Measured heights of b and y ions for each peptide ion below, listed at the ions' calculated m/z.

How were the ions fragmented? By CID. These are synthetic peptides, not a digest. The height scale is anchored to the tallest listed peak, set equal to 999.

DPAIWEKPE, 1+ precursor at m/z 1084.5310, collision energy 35
373.208:31 (y3)
397.208:59 (b4)
502.251:21 (y4)
583.287:188 (b5)
688.330:98 (y5)
712.330:680 (b6)
801.414:37 (y6)
840.425:235 (b7)
872.451:58 (y7)
937.478:117 (b8)
969.504:999 (y8)

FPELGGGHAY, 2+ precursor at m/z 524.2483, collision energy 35
182.081:55 (y1)
245.128:160 (b2)
252.614:6 (y5^2)
253.118:101 (y2)
281.124:42 (y6^2)
337.666:5 (y7^2)
374.171:182 (b3)
390.177:27 (y3)
398.193:621 (b8^2)
402.188:6 (y8^2)
433.711:593 (b9^2)
447.199:34 (y4)
450.714:999 (y9^2)
487.255:154 (b4)
504.220:94 (y5)
544.277:30 (b5)
561.242:566 (y6)
601.298:10 (b6)
658.320:24 (b7)
674.326:311 (y7)
795.378:191 (b8)
803.368:305 (y8)
866.416:32 (b9)
900.421:72 (y9)

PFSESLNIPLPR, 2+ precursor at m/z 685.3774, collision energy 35
245.128:82 (b2)
272.172:79 (y2)
332.160:68 (b3)
355.221:1 (y6^2)
385.256:43 (y3)
455.279:11 (y8^2)
461.203:182 (b4)
482.309:999 (y4)
548.235:51 (b5)
595.393:171 (y5)
636.851:50 (y11^2)
661.319:61 (b6)
709.436:302 (y6)
775.362:75 (b7)
822.520:204 (y7)
888.446:342 (b8)
909.552:580 (y8)
985.499:36 (b9)
1038.594:119 (y9)
1098.583:89 (b10)
1125.626:414 (y10)
1195.636:17 (b11)
1272.695:50 (y11)

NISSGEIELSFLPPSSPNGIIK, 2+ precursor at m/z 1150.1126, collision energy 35
373.281:1 (y3)
430.302:1 (y4)
459.220:1 (b5)
544.345:2 (y5)
588.262:4 (b6)
635.364:2 (y12^2)
641.398:19 (y6)
701.346:8 (b7)
728.430:10 (y7)
815.462:5 (y8)
830.389:10 (b8)
856.485:1 (y16^2)
912.515:18 (y9)
943.473:24 (b9)
949.517:4 (y18^2)
1009.568:999 (y10)
1030.505:20 (b10)
1036.549:8 (y20^2)
1122.652:112 (y11)
1177.573:51 (b11)
1269.720:38 (y12)
1290.658:418 (b12)
1356.752:47 (y13)
1387.710:13 (b13)
1469.836:23 (y14)
1571.795:7 (b15)
1598.879:18 (y15)
1658.827:13 (b16)
1711.963:9 (y16)
1869.923:2 (b18)
1898.027:3 (y18)
1926.944:1 (b19)

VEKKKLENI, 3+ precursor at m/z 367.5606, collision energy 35
132.102:61 (y1)
179.110:1 (b3^2)
229.118:59 (b2)
243.158:4 (b4^2)
246.145:9 (y2)
307.205:9 (b5^2)
308.687:7 (y5^2)
357.213:1 (b3)
363.747:1 (b6^2)
428.269:97 (b7^2)
436.782:119 (y7^2)
485.290:999 (b8^2)
485.308:999 (b4)
488.271:2 (y4)
501.303:89 (y8^2)
613.403:4 (b5)
616.366:1 (y5)
726.487:1 (b6)
744.461:3 (y6)
855.530:2 (b7)
872.556:1 (y7)

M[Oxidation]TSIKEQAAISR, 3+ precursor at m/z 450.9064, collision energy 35
175.119:67 (y1)
188.121:11 (y3^2)
223.640:55 (y4^2)
249.090:294 (b2)
259.158:53 (y5^2)
262.151:190 (y2)
289.154:19 (b5^2)
323.188:20 (y6^2)
336.122:43 (b3)
375.235:306 (y3)
387.709:47 (y7^2)
417.705:157 (b7^2)
446.272:435 (y4)
449.206:7 (b4)
451.756:5 (y8^2)
453.223:4 (b8^2)
488.742:88 (b9^2)
508.298:355 (y9^2)
517.309:217 (y5)
545.284:72 (b10^2)
551.814:999 (y10^2)
577.301:50 (b5)
588.800:35 (b11^2)
602.338:264 (y11^2)
645.368:16 (y6)
706.344:13 (b6)
774.410:24 (y7)
834.403:24 (b7)
902.505:5 (y8)
905.440:16 (b8)
976.477:18 (b9)
1089.561:2 (b10)

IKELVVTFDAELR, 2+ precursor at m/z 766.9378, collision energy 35
242.186:68 (b2)
288.203:129 (y2)
371.229:133 (b3)
392.252:19 (b7^2)
417.246:30 (y3)
426.217:19 (y7^2)
475.751:17 (y8^2)
484.313:112 (b4)
488.283:193 (y4)
523.300:29 (b9^2)
525.285:26 (y9^2)
583.381:360 (b5)
603.310:164 (y5)
623.340:55 (b11^2)
646.348:24 (y11^2)
679.882:60 (b12^2)
682.450:425 (b6)
710.396:315 (y12^2)
750.378:433 (y6)
783.497:124 (b7)
851.426:700 (y7)
930.566:96 (b8)
950.494:999 (y8)
1045.593:127 (b9)
1049.563:397 (y9)
1116.630:32 (b10)
1162.647:235 (y10)
1245.672:124 (b11)
1291.689:351 (y11)
1358.757:49 (b12)
1419.784:3 (y12)

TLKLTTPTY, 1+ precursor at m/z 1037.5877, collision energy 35
343.234:45 (b3)
380.182:65 (y3)
456.318:160 (b4)
481.229:59 (y4)
557.366:127 (b5)
582.277:9 (y5)
658.413:999 (b6)
695.361:48 (y6)
755.466:197 (b7)
823.456:209 (y7)
856.514:240 (b8)
936.540:6 (y8)